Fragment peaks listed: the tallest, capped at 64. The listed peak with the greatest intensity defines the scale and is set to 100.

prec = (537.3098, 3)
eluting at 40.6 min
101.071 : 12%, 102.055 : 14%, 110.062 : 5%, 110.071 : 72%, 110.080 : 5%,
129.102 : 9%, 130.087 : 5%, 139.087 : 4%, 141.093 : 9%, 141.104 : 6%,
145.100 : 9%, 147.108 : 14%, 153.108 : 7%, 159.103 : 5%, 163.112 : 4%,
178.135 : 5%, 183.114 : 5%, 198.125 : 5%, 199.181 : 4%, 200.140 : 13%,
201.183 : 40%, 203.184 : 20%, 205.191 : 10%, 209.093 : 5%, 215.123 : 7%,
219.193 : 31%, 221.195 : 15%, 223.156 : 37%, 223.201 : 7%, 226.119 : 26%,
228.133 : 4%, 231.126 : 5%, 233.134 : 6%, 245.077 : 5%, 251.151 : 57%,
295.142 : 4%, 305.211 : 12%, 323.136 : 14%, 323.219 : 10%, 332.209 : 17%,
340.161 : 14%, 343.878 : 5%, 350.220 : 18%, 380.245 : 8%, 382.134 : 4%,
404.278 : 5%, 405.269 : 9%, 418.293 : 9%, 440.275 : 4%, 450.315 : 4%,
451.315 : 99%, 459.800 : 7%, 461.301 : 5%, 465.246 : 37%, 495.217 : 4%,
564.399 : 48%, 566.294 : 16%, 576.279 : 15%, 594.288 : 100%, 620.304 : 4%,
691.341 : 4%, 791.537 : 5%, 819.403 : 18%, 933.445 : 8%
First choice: HLVDEPQNLIK(itraq8) (prob. 99%)
PTMs: an iTRAQ 8-plex tag on K11
Error: -4.1 ppm
Explained intensity: 66%
Bond coverage: 9 of 10
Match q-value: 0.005
Precursor neutral mass: 1608.908 Da
Assignments: 101.071 = immonium Q | 102.055 = immonium E | 110.071 = immonium H | 198.125 = PQ-CO internal | 200.140 = NL-CO internal | 223.156 = a2 | 226.119 = PQ internal | 228.133 = NL internal | 245.077 = DE internal | 251.151 = b2 | 305.211 = whole tag | 332.209 = b3-H2O | 340.161 = PQN internal | 350.220 = b3 | 451.315 = y1 | 465.246 = b4 | 564.399 = y2 | 566.294 = a5 | 576.279 = b5-H2O | 594.288 = b5 | 691.341 = b6 | 791.537 = y4 | 819.403 = b7 | 933.445 = b8

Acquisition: Sample from Capra hircus. Sample conditions: strain: Anhui white goat; material: ovary; itraq mix: prepubertal and pubertal ovaries. Protease for the digest: trypsin. MS instrument: Q Exactive HF.